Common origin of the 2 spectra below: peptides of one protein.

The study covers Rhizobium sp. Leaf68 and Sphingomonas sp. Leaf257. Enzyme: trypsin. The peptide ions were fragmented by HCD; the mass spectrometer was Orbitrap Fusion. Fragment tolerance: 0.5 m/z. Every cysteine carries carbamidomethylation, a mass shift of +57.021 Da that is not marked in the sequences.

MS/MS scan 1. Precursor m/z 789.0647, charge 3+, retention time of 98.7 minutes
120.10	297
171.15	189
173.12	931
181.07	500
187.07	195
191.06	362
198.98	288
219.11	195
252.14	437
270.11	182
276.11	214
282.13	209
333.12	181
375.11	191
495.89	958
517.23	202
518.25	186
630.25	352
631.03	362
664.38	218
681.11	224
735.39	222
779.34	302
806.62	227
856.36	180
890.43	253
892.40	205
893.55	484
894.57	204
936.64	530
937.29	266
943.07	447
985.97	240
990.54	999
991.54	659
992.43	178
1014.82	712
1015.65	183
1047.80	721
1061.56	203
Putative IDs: {"AFGECDVLLTPTAPSAAFALGEK": 0.99}
What each peak is: 120.10 imm. F, 191.06 a_2, 219.11 b_2, 276.11 b_3 or y_2, 333.12 y_3, 495.89 y_10²⁺, 517.23 y_5, 630.25 y_13²⁺, 664.38 y_6, 681.11 y_14²⁺, 735.39 y_7, 779.34 b_7, 892.40 b_8, 893.55 y_9, 894.57 y_9 iso1, 990.54 y_10, 991.54 y_10 iso1, 1061.56 y_11

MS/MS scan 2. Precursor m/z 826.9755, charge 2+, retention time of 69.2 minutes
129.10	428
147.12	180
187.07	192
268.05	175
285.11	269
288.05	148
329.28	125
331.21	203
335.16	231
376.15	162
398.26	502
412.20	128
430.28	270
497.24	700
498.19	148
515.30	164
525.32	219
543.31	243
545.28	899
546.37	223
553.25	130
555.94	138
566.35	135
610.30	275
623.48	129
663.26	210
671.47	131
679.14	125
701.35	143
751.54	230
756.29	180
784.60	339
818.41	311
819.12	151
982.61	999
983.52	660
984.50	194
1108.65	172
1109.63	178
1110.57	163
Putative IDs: {"AAGETLKPLAGVPIGMK": 0.99}
What each peak is: 129.10 y_1-H2O, 147.12 y_1, 329.28 b_4, 335.16 y_3, 412.20 b_5-H2O, 430.28 b_5 or y_4-H2O, 515.30 a_6, 525.32 b_6-H2O, 543.31 b_6, 545.28 y_5, 546.37 y_5 iso1, 555.94 y_11²⁺, 671.47 b_7, 701.35 y_7, 818.41 p-H2O²⁺, 982.61 y_10, 983.52 y_10 iso1, 1108.65 b_12

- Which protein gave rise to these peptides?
  Glutamyl-tRNA(Gln) amidotransferase subunit A (gatA, A0ABU5LRS6, Sphingomonas sanguinis).

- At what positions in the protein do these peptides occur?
  AAGETLKPLAGVPIGMK (63-79), AFGECDVLLTPTAPSAAFALGEK (398-420).

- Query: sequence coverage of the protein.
  Of the 493 residues in the protein, the peptides cover 40, or 8%.